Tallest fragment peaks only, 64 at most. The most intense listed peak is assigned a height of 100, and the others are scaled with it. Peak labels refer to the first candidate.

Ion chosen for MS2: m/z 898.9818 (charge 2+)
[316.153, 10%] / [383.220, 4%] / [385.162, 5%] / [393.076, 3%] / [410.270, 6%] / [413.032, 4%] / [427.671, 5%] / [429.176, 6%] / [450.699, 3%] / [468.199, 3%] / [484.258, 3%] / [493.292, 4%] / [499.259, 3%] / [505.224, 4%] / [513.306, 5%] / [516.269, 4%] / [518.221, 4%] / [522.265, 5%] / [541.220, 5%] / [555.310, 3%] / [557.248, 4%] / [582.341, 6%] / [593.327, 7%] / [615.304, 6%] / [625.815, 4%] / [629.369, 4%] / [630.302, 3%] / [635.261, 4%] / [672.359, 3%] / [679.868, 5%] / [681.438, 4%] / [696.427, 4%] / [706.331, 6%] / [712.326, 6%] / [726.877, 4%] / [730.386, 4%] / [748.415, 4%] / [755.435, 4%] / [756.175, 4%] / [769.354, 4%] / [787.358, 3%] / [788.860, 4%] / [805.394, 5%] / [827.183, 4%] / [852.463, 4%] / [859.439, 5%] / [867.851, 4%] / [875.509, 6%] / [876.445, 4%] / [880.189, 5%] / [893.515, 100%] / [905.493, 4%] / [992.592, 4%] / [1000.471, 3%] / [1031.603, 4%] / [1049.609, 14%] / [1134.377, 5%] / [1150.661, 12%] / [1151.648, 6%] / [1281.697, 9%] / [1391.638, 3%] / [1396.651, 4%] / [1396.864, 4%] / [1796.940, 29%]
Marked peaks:
y5	582.341
y8 +PTL	893.515
y9 +V	992.592
y10 +G	1049.609
y11 +T	1150.661
y12 +M	1281.697
y14++ +VD	748.415
b5	516.269
y4-H2O	493.292
y8-H2O	875.509
y10-H2O	1031.603
b8-H2O	787.358
internal TVD	316.153
Shortlist:
1. LSTVDMTGVPTLANLHK [highly likely, 90%]
Modified residues: none | Bonds covered: 7 of 16 | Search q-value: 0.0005 | Protein match: Phosphatidylglycerophosphatase and protein-tyrosine phosphatase 1 (Ptpmt1, Q66GT5) | Protein positions: 97-113 | Species: Mus musculus | Stretches of unproven order: L1-T3, V4-D5, P10-L12, A13-K17

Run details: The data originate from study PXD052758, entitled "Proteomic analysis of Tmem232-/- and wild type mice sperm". The biological material was derived from Mus musculus. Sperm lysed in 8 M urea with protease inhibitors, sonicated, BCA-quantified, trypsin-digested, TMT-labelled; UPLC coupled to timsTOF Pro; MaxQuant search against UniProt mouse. Proteolysis was carried out with trypsin. The mass spectrometer was timsTOF Pro. The peak lists were processed by MaxQuant, which moves fragments of known charge to their 1+ m/z.